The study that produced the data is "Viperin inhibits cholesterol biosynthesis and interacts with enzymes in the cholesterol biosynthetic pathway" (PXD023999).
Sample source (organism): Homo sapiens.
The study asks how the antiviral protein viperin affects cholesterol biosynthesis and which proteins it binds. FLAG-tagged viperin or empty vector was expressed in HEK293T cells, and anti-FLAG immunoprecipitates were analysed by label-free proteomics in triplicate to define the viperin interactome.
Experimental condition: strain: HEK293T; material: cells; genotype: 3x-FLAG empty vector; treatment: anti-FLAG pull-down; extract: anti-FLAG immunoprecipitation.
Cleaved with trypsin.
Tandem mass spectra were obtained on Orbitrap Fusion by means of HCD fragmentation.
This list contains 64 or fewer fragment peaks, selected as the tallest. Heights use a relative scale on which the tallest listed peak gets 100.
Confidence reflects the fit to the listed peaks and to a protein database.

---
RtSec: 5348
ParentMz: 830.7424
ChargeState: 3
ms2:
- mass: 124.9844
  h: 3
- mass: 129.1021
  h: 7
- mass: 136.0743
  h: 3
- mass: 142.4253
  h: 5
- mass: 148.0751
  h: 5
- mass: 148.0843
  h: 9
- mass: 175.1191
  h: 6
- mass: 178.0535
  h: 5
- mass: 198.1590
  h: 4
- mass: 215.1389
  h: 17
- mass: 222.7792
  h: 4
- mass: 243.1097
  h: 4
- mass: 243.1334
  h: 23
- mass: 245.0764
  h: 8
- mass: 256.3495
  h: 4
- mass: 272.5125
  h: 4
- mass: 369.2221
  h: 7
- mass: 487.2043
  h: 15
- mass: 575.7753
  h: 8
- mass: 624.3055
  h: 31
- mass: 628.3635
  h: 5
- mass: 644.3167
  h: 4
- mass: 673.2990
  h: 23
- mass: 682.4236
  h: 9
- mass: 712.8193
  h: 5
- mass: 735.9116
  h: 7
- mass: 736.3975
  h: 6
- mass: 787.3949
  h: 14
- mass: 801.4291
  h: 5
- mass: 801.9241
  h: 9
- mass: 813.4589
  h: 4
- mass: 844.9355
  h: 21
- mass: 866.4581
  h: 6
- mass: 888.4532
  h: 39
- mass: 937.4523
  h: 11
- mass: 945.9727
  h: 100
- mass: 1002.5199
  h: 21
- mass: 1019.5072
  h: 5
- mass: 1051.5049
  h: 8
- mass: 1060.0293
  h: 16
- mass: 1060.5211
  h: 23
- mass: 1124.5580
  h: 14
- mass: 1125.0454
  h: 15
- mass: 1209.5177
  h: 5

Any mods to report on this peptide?
Yes, report deamidation on N6.

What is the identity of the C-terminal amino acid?
Arginine, written R.

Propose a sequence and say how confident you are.
LEEDIN(+0.98)SSMTNSTAASRPPVTLR (0.98)

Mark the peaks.
y1 175.1191
a2 215.1389
b2 243.1334
ED internal 245.0764
b4 487.2043
y12^2 628.3635
y6 682.4236
y14^2 735.9116
y15^2 801.4291
y15^2 13C 801.9241
y16^2 844.9355
y17^2 888.4532
y18-NH3^2 937.4523
y18^2 945.9727
y19^2 1002.5199
b20^2 1051.5049
y20^2 1060.0293
y21^2 1124.5580